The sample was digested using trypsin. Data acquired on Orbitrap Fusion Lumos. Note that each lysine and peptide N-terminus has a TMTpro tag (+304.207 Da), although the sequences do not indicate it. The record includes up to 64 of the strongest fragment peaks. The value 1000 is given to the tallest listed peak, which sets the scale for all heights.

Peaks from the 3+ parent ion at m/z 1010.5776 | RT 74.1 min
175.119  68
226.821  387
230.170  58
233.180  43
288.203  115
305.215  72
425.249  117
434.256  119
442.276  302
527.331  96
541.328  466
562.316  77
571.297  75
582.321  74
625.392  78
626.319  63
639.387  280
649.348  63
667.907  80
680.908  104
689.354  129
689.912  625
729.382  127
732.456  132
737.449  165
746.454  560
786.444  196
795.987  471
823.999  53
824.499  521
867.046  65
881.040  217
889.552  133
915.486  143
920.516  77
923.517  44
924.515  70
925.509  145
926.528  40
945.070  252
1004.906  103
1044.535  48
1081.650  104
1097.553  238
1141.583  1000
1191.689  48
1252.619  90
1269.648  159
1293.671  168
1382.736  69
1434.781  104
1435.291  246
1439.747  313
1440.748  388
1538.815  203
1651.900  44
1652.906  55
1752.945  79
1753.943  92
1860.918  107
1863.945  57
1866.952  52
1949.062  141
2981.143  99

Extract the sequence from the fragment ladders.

A neutral mass of 3028.711 Da follows from the precursor at m/z 1010.5776 with charge 3+.

The y series goes from the C-terminus, and its starting value is water plus a proton (19.018):
y1 175.119: +156.101 = R
y2 288.203: +113.084 = L/I
y4 442.276: +154.073 = possibly G + P (order not shown)
y 786.444: +344.168 = a gap, not read here
y 915.486: +129.042 = E
y 1044.535: +129.049 = E
y 1141.583: +97.048 = P
y 1269.648: +128.065 = Q
y 1382.736: +113.088 = L/I
y 1439.747: +57.011 = G
y 1538.815: +99.068 = V
y 1651.900: +113.085 = L/I
y 1752.945: +101.045 = T
y 1949.062: +196.117 = possibly P + V (order not shown)
MH+ minus the last y ion: 1080.66 = a gap, not read here

From the N-terminus, the b series, with one proton (1.007) as its origin:
b1 434.256: +433.249 = E with the terminal +304.21
b2 562.316: +128.060 = Q
b3 649.348: +87.032 = S
b4 1081.650: +432.302 = K(+304.21)

These singly charged ions give only part of the sequence: EQSK{196.117}TLVGLQPEE{344.168}{154.073}LR. L stands for leucine or isoleucine, which have the same mass.

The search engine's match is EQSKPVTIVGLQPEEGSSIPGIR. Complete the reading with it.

The gap of 196.117 is PV, calculated 196.121.
The gap of 344.168 is GSSI, calculated 344.170.
The gap of 154.073 is PG, calculated 154.074.
Whole peptide: calculated 3028.705 Da, measured 3028.711.

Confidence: 99%
Annotated peaks: {"1141.583": "y11", "689.912": "b7^2", "746.454": "b8^2", "824.499": "b10^2", "795.987": "b9^2", "541.328": "b4^2", "1439.747": "y14", "442.276": "y4", "639.387": "b6^2", "945.070": "b12^2", "881.040": "b11^2", "1538.815": "y15", "786.444": "y8", "737.449": "b8-H2O^2", "1269.648": "y12", "915.486": "y9", "1949.062": "y19", "434.256": "b1", "425.249": "y4-NH3", "288.203": "y2", "680.908": "b7-H2O^2", "1081.650": "b4", "1004.906": "precursor-NH3^3", "1753.943": "y17 iso1", "1252.619": "y12-NH3", "1752.945": "y17", "562.316": "b2", "571.297": "y11^2", "305.215": "intact tag", "1382.736": "y13", "175.119": "y1", "626.319": "y12-H2O^2", "649.348": "b3", "1652.906": "y16 iso1", "1044.535": "y10", "1651.900": "y16"}
Probable co-eluting peptide: GGYFPVPPVDSAQDIR, charge 2, m/z 1011.53; its peaks: b3 582.321, y6 689.354, b6 925.509, y10 1097.553, y12 1293.671, y13 1440.748